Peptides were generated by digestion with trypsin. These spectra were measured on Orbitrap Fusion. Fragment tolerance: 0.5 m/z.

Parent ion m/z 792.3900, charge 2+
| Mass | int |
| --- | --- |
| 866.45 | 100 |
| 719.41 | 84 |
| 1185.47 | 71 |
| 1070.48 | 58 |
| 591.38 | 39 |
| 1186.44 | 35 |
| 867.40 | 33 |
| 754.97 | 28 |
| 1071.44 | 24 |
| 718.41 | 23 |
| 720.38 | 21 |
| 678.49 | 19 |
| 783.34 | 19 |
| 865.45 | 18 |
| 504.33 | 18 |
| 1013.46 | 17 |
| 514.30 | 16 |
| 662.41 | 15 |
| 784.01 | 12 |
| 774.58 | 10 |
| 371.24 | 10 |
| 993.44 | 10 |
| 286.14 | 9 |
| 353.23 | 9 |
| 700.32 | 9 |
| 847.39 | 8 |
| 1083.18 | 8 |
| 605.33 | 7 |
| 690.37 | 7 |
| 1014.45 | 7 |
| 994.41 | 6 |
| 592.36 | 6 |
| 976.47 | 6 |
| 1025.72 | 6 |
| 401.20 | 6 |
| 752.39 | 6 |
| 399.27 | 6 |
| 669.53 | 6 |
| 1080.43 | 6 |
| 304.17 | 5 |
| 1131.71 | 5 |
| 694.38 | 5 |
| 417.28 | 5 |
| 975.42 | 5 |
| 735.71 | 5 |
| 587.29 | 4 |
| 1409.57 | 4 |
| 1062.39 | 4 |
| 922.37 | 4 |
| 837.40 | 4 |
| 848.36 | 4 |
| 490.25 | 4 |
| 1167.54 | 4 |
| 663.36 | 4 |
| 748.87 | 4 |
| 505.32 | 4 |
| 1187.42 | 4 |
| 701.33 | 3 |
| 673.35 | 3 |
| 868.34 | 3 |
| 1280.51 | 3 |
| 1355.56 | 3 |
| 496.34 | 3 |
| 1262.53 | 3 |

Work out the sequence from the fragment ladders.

Precursor: m/z 792.3900; charge: 2+; neutral mass: 1582.765 Da.

y ladder as read from the C-terminus, with water plus a proton (19.018) as the base:
y2 304.17: +285.15 = maybe E + R, or V + W; order not shown
y3 417.28: +113.11 = L/I
y4 504.33: +87.05 = S
y5 591.38: +87.05 = S
y6 662.41: +71.03 = A
y7 719.41: +57.00 = G
y8 866.45: +147.04 = F
y9 1013.46: +147.01 = F
y10 1070.48: +57.02 = G
y11 1185.47: +114.99 = D
y13 1355.56: +170.09 = maybe A + V, or G + L/I; order not shown
Subtracting the last y ion from MH+: 228.21 = maybe D + L/I, or E + V, or M + P, or N + N; order not shown

Start at 1.007 (a proton) and follow the b series from the N-terminus:
b 286.14: +285.13 = maybe E + R, or V + W; order not shown
b 514.30: +228.16 = maybe D + L/I, or E + V, or M + P, or N + N; order not shown
b 718.41: +204.11 = maybe F + G, or G + M(+15.99); order not shown
b 865.45: +147.04 = F
b 922.37: +56.92 = G
b 993.44: +71.07 = A
b 1080.43: +86.99 = S
b 1409.57: +329.14 = a gap of unknown composition
Subtract the last b ion from the whole peptide (MH+, less water): 156.19 = R

Across the two ladders, b 286.14 to the complement of y 1355.56: 56.92 = G
Across the two ladders, b 286.14 to the complement of y 1185.47: 113.17 = L/I
Across the two ladders, b 1409.57 to the complement of y 304.17: 128.96 = E

Combined: <gap 228.21>GLDGFFGASSLER. These steps give only the mass of each gap. Mass does not tell L from I, so L stands for either.

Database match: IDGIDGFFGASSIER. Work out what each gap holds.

Gap 228.21 -> ID (228.111)
The peptide's calculated mass is 1582.763 Da.

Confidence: 99%
Fragment annotation: 304.17 y2; 417.28 y3; 504.33 y4; 591.38 y5; 662.41 y6; 719.41 y7; 866.45 y8; 1013.46 y9; 1070.48 y10; 1185.47 y11; 1355.56 y13; 678.49 y13^2; 286.14 b3; 514.30 b5; 718.41 b7; 865.45 b8; 922.37 b9; 993.44 b10; 1080.43 b11; 1409.57 b14; 496.34 b5-H2O; 700.32 b7-H2O; 847.39 b8-H2O; 975.42 b10-H2O; 976.47 b10-NH3; 371.24 a4; 690.37 a7; 837.40 a8; 783.34 p-H2O^2; 505.32 y4 isotope; 592.36 y5 isotope; 663.36 y6 isotope; 720.38 y7 isotope; 848.36 b8-H2O isotope; 867.40 y8 isotope; 994.41 b10 isotope; 1014.45 y9 isotope; 1071.44 y10 isotope; 1186.44 y11 isotope